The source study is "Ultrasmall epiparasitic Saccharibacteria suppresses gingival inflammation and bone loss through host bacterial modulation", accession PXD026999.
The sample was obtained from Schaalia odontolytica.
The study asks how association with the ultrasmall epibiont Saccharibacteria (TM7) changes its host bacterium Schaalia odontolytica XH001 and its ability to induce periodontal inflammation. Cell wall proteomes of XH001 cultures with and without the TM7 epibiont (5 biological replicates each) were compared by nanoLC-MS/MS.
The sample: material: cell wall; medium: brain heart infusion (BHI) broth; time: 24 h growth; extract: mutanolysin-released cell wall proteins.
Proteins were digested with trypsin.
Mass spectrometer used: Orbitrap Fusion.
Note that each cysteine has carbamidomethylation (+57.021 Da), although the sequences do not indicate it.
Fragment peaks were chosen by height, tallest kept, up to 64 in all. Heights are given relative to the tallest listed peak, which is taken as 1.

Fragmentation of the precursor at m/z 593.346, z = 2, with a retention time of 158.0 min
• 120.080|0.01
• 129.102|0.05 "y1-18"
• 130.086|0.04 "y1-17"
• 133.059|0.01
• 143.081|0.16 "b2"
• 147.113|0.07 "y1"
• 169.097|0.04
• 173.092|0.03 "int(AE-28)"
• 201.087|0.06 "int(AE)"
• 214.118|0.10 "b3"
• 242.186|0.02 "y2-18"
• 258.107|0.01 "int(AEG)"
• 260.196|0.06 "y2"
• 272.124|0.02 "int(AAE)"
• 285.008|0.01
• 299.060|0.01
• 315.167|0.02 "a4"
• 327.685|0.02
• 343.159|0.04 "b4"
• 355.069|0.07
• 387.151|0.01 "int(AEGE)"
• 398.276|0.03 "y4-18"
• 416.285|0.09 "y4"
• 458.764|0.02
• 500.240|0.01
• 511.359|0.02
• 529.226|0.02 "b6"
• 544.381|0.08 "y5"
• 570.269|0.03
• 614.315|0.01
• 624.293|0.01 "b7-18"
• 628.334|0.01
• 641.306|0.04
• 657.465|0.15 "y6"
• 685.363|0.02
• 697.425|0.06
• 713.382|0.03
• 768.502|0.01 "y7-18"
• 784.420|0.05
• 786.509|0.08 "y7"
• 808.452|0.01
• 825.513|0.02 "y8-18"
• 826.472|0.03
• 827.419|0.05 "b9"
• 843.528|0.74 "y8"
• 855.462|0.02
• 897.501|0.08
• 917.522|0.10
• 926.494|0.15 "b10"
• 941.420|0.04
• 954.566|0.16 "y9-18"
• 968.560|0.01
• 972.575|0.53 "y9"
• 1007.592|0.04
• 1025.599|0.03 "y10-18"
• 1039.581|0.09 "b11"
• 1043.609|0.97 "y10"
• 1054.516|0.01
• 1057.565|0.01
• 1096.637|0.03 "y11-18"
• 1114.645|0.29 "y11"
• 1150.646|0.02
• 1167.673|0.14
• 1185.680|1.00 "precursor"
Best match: AAAEGELKGVLK
Confidence: 0.99
Molecular formula: C52H92N14O17
Explained intensity: 84%
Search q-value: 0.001
Order not fixed by the main ion series: none